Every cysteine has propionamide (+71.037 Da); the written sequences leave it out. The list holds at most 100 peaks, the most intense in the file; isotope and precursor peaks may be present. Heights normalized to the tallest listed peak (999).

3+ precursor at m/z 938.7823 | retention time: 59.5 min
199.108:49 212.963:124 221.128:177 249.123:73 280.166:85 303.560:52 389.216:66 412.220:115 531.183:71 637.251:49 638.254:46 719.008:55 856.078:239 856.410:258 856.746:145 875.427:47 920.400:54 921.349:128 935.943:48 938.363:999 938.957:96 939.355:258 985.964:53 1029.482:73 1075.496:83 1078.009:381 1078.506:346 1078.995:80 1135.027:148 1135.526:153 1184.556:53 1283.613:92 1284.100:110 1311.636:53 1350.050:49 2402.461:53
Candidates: {"TFPTVNPSTGDVICHVAEGDKADVDR": "very likely, 90%"}
Elemental formula: C119H188N34O43S
Theoretical neutral mass: 2813.3290 Da
Precursor error: -1.4 ppm
Bonds covered: 10 of 25
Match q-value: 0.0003
Protein match: Aldehyde dehydrogenase, mitochondrial (ALDH2, P20000)
Taxon: Bos taurus
Residues whose order the peaks leave open: T1-F2, P3-T4, T9-C14, H15-V16, A17-E18, G19-D23, V24-R26
Fragment assignments: y3+ (389.22) | y8+ (875.43) | y10+ (1075.50) | y12+ (1311.64) | y18++ (985.96) | y19++ (1029.48) | y20++ (1078.01) | y21++ (1135.03) | y22++ (1184.56) | y24++ (1283.61) | y24+++ (856.08) | b2+ (249.12) | a2+ (221.13) | internal PT (199.11) | internal PTVN (412.22) | y24+++ isotope (856.41) | y24+++ 2nd isotope (856.75) | y20++ isotope (1078.51) | y21++ isotope (1135.53)

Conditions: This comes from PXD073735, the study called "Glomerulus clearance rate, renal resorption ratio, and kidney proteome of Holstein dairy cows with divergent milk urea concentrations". Species: Bos taurus. Digestion of the proteins employed trypsin. Instrument used: Q Exactive HF.